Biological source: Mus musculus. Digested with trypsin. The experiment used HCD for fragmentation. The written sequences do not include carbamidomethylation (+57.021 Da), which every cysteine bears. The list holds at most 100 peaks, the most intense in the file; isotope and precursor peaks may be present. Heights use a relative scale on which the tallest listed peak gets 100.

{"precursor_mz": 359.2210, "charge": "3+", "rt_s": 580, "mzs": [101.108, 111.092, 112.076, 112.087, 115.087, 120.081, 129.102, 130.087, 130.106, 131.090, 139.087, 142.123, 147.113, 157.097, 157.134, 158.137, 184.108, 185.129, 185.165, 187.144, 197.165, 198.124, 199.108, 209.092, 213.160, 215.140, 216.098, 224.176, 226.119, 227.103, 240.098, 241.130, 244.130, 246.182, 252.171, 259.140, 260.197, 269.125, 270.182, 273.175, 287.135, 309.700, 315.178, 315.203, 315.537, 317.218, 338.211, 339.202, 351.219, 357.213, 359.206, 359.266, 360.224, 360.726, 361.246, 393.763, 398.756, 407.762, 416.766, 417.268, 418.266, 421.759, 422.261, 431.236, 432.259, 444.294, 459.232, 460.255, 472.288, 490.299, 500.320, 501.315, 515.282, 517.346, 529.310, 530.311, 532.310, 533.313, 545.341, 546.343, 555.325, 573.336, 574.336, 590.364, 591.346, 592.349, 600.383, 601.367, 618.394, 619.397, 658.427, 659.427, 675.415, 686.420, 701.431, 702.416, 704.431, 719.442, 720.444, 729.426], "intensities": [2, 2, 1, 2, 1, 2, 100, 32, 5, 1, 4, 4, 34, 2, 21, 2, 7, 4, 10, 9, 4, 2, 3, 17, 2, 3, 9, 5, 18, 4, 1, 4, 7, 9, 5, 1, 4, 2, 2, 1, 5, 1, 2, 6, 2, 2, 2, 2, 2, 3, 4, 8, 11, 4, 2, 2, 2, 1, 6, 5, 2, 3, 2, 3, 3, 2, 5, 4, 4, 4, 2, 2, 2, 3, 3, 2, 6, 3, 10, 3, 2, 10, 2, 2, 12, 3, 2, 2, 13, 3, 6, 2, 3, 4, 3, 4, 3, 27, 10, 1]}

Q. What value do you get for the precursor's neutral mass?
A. M = (m/z − 1.00728) × 3 = 1074.641 Da.

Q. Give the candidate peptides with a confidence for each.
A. DKITTRTLK
Probability: 0.99
Other possibilities: -

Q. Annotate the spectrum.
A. 147.113 -> y1, 260.197 -> y2, 361.246 -> y3, 517.346 -> y4, 618.394 -> y5, 309.700 -> y5++, 719.442 -> y6, 416.766 -> y7++, 244.130 -> b2, 357.213 -> b3, 129.102 -> y1-H2O, 130.087 -> y1-NH3, 500.320 -> y4-NH3, 600.383 -> y5-H2O, 601.367 -> y5-NH3, 701.431 -> y6-H2O, 702.416 -> y6-NH3, 351.219 -> y6-H2O++, 407.762 -> y7-H2O++, 226.119 -> b2-H2O, 227.103 -> b2-NH3, 339.202 -> b3-H2O, 359.206 -> int(TTR), 460.255 -> int(TTRT), 472.288 -> int(ITTR), 101.108 -> imm K, 112.087 -> imm R-NH3, 130.106 -> y1-H2O isotope, 131.090 -> y1-NH3 isotope, 417.268 -> y7++ isotope, 619.397 -> y5 isotope, 720.444 -> y6 isotope

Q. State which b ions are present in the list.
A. b2 and b3.

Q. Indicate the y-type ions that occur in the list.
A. y1, y2, y3, y4, y5, y6 and y7.